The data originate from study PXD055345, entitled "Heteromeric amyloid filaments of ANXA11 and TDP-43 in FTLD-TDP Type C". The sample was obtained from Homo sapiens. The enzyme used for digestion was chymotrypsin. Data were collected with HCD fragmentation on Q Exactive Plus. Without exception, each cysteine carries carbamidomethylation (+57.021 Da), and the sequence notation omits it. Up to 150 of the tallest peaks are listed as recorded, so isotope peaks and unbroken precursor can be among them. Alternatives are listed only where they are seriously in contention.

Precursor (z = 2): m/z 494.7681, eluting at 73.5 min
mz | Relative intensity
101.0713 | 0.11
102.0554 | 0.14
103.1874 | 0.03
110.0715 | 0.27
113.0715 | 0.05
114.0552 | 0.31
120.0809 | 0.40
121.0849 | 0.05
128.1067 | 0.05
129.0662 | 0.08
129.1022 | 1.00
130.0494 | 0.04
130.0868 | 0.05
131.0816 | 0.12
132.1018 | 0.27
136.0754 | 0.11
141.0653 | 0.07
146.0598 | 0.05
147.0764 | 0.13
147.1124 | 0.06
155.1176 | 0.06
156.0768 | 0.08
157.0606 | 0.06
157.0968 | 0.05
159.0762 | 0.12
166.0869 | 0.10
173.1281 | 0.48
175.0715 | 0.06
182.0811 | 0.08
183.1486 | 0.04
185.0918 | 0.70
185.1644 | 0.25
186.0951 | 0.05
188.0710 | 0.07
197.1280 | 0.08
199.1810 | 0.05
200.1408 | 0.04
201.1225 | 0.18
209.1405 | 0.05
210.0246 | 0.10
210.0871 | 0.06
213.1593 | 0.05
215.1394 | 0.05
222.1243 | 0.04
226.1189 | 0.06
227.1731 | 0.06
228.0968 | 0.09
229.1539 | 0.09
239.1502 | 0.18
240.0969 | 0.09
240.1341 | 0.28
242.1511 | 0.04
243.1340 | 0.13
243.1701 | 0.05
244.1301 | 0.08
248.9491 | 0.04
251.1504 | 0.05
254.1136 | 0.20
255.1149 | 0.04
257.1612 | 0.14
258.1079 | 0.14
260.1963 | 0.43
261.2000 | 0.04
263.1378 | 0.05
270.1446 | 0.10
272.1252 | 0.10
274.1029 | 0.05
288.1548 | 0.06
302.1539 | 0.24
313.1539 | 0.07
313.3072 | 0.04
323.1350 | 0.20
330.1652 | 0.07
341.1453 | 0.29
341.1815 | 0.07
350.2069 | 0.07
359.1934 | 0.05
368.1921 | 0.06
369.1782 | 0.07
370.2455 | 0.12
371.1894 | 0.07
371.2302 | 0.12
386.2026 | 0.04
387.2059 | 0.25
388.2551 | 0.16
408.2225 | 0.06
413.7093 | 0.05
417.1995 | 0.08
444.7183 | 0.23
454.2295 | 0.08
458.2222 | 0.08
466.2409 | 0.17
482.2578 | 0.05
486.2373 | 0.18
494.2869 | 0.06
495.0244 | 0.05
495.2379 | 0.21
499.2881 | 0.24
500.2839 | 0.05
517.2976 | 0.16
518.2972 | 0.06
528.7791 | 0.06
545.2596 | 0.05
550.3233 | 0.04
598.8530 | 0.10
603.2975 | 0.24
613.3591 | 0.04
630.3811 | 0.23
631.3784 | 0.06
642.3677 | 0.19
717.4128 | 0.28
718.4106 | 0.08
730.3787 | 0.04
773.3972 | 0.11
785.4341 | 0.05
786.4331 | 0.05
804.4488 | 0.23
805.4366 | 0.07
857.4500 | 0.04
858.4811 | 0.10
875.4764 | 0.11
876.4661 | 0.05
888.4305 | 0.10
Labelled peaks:
y1	132.1018
y2	260.1963
y3	388.2551
y4	517.2976
y5	630.3811
y6	717.4128
y7	804.4488
y8	875.4764
b1	114.0552
b2	185.0918
b3	272.1252
y2-NH3	243.1701
y3-H2O	370.2455
y3-NH3	371.2302
y4-H2O	499.2881
y5-NH3	613.3591
y6-H2O++	350.2069
b3-H2O	254.1136
b4-H2O	341.1453
b5-H2O	454.2295
a2	157.0968
a3	244.1301
internal SSL-H2O	270.1446
internal SSL	288.1548
internal SLE	330.1652
internal ASSL	359.1934
internal EQK-H2O	368.1921
internal LEQ	371.1894
internal EQK	386.2026
internal SSLE	417.1995
internal SLEQ	458.2222
immonium Q	101.0713
immonium E	102.0554
b2 M+1	186.0951
b3-H2O M+1	255.1149
y2 M+1	261.2000
y4 M+1	518.2972
y6 M+1	718.4106
Peptide: (+42.01)-AASSLEQKL, 0.99
Modified residues: acetylation on the N-terminus | Precursor error: -2.1 ppm | Bonds covered: 8 of 8 | Protein match: Dual specificity mitogen-activated protein kinase kinase 7 (MAP2K7, O14733) | Protein positions: 2-10 | Organism: Homo sapiens | Measured neutral mass: 987.522 Da